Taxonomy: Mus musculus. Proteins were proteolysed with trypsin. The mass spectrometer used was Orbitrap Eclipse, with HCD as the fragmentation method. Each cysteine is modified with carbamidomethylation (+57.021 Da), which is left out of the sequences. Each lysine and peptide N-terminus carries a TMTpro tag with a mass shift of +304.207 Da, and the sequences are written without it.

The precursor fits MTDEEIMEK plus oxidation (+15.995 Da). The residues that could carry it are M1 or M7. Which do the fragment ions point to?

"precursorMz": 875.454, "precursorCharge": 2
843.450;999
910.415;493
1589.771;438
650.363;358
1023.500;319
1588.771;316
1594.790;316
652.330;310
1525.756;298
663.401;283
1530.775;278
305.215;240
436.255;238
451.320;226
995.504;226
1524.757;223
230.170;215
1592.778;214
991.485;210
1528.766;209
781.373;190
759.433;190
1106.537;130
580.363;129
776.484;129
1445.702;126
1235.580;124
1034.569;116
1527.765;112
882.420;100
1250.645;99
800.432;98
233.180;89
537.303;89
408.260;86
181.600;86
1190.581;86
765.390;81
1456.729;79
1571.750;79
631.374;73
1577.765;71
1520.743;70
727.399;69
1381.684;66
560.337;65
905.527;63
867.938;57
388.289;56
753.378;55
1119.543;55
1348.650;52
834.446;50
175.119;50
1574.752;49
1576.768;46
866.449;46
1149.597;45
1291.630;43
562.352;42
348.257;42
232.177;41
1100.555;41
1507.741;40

site: M7 | peptide: MTDEEIM[Oxidation]EK. Looking at b3 at 652.330, b5 at 910.415 and b6 at 1023.500, the match is with M7, not with M1.

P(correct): 99%
Annotation: 305.215 whole tag, 408.260 a1, 436.255 b1, 451.320 y1, 537.303 b2, 562.352 y2-H2O, 580.363 y2, 652.330 b3, 663.401 y3-CH4SO, 727.399 y3, 753.378 a4, 776.484 y4-CH4SO, 781.373 b4, 843.450 parent-CH4SO++, 866.449 parent-H2O++, 882.420 a5, 905.527 y5-CH4SO, 910.415 b5, 995.504 a6, 1023.500 b6, 1034.569 y6-CH4SO, 1106.537 b7-CH4SO, 1149.597 y7-CH4SO, 1235.580 b8-CH4SO, 1250.645 y8-CH4SO